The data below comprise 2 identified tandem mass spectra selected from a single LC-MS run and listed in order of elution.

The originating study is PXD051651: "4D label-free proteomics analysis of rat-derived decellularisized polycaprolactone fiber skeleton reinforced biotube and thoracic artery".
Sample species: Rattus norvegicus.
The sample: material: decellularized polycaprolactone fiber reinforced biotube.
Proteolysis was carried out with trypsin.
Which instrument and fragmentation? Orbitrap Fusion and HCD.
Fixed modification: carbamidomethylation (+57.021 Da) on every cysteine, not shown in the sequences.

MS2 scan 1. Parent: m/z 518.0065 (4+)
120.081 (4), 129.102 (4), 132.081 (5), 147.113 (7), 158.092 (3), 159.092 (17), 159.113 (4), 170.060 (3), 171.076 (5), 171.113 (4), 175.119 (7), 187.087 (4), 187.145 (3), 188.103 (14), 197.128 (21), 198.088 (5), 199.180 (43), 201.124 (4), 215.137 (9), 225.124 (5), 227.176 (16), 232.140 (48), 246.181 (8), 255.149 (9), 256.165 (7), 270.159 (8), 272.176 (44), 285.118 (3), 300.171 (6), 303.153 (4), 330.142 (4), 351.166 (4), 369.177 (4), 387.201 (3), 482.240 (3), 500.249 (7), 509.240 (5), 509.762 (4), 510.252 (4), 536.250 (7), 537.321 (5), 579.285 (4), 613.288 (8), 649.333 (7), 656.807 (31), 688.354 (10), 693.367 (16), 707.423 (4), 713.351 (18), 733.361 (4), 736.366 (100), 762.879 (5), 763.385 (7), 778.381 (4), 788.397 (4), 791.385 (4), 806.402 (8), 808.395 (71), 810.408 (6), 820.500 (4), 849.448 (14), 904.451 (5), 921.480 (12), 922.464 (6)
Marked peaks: 147.11 y1 +K | 246.18 y2 +V | 788.40 y6 | 613.29 y9(2+) +WNH | 656.81 y10(2+) +S | 713.35 y11(2+) +I | 762.88 y12(2+) +V | 806.40 y13(2+) +S | 129.10 y1-H2O | 225.12 b2-H2O | 369.18 b4-H2O | 215.14 a2 | 120.08 F immonium | 159.09 W immonium | 763.39 y12(2+) iso1
Putative IDs:
1) ELGSASVISWNHHEFEVK	0.90
Apparently also in the isolation window: WISIMTER [z=2] - 175.12 y1 | 300.17 b2 | 387.20 b3 | 536.25 y4 | 649.33 y5 | 736.37 y6 | 849.45 y7

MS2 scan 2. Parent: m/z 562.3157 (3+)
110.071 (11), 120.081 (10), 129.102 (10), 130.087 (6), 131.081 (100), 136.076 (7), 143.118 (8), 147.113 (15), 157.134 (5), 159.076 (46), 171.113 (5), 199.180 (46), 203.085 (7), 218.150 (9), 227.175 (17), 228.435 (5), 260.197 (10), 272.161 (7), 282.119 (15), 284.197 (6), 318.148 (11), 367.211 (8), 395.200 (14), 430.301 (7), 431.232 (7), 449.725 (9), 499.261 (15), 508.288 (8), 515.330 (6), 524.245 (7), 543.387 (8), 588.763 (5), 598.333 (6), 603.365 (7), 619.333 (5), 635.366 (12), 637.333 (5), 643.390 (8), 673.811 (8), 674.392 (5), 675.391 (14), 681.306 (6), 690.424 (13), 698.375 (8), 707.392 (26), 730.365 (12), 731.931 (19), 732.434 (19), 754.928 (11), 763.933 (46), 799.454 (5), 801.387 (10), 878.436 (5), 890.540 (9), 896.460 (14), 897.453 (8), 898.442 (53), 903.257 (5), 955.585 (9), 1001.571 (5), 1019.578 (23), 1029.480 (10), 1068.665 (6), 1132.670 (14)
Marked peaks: 147.11 y1 +K | 260.20 y2 +L | 430.30 y4 +GL | 543.39 y5 +L | 690.42 y6 +M(+15.99) | 890.54 y8 +TV | 1019.58 y9 +E | 1132.67 y10 +L | 635.37 y11(2+) +H | 707.39 y13(2+) +SG | 763.93 y14(2+) +L | 799.45 y15(2+) +A | 159.08 b2 +SA | 272.16 b3 +L | 129.10 y1-H2O | 130.09 y1-NH3 | 955.59 y9-CH4SO | 1001.57 y9-H2O | 1068.67 y10-CH4SO | 603.37 y11-CH4SO(2+) | 675.39 y13-CH4SO(2+) | 731.93 y14-CH4SO(2+) | 754.93 y14-H2O(2+) | 878.44 b9-H2O | 131.08 a2 | 143.12 int(LG-CO) | 171.11 int(LG) | 199.18 int(LL-CO) | 227.18 int(LL) | 282.12 int(SGH) | 284.20 int(LGL) | 318.15 int(M(+15.99)LG) | 431.23 int(M(+15.99)LGL) | 110.07 H immonium | 732.43 y14-CH4SO(2+) iso1
Putative IDs:
1) SALSGHLETVM(+15.99)LGLLK	0.99